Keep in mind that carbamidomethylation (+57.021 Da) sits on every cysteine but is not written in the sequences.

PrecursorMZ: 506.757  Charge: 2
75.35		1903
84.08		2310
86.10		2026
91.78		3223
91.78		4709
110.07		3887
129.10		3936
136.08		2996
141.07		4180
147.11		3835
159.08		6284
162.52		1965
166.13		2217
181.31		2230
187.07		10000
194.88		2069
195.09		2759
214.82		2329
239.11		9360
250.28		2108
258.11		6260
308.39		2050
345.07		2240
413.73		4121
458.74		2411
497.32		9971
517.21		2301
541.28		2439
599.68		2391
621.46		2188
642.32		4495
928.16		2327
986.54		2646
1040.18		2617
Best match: GEALTHEQK, very strong
Calculated monoisotopic mass: 1011.4985 Da; Share of listed intensity explained: 40%; Bond coverage: 5 of 8; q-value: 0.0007; Neutral mass: 1011.499 Da
Assigned peaks:
- b2, 187.07
- a2, 159.08
- b3, 258.11
- y5, 642.32
- y7^2, 413.73
- y1-H2O, 129.10
- Imm-H, 110.07
- y1, 147.11
- y4, 541.28
- Imm-K-NH3, 84.08
- Imm-L/I, 86.10

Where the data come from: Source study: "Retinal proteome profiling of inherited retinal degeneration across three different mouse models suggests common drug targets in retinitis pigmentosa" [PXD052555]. Taxonomy: Mus musculus. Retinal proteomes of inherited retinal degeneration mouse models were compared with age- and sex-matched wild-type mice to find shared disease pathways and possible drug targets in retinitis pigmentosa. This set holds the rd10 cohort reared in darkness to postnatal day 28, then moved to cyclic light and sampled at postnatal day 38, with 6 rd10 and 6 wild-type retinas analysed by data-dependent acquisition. Sample conditions: material: retina; genotype: Pde6b rd10 homozygous; health: retinitis pigmentosa model; time: postnatal day 38; setting: dark rearing to postnatal day 28, then cyclic light rearing for 9 days; sex: male. The digesting enzyme was trypsin. Tandem mass spectra were obtained on Q Exactive by means of HCD fragmentation.